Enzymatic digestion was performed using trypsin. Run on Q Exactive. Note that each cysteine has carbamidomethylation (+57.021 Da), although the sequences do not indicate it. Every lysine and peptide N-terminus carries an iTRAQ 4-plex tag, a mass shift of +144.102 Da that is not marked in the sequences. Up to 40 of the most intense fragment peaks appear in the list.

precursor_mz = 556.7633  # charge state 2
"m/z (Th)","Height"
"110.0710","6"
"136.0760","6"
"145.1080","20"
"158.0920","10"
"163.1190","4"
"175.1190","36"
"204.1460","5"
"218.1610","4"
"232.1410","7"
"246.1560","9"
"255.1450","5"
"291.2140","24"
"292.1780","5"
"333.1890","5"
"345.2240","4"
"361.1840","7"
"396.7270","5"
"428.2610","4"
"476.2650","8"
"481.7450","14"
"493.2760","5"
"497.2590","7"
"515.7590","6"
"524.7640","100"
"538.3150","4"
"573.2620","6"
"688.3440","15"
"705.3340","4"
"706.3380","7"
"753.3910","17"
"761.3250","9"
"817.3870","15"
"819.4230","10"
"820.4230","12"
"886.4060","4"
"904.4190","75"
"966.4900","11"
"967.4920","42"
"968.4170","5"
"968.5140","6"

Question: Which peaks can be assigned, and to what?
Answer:
y1 +R: 175.1190
y3 +GL: 345.2240
y4 +M: 476.2650
b1 +S: 232.1410
b2 +E: 361.1840
y1-NH3: 158.0920
y6-CH4SO: 688.3440
y7-CH4SO: 817.3870
b4-CH4SO: 573.2620
b6-CH4SO: 761.3250
a1: 204.1460
a2: 333.1890
p-CH4SO++: 524.7640
intact tag: 145.1080

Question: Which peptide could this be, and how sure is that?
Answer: SEM[Oxidation]EMGLR
Confidence: 0.95
Other possibilities: -

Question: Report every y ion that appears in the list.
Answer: y1, y3 and y4.

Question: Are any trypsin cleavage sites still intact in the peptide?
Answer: The peptide contains none.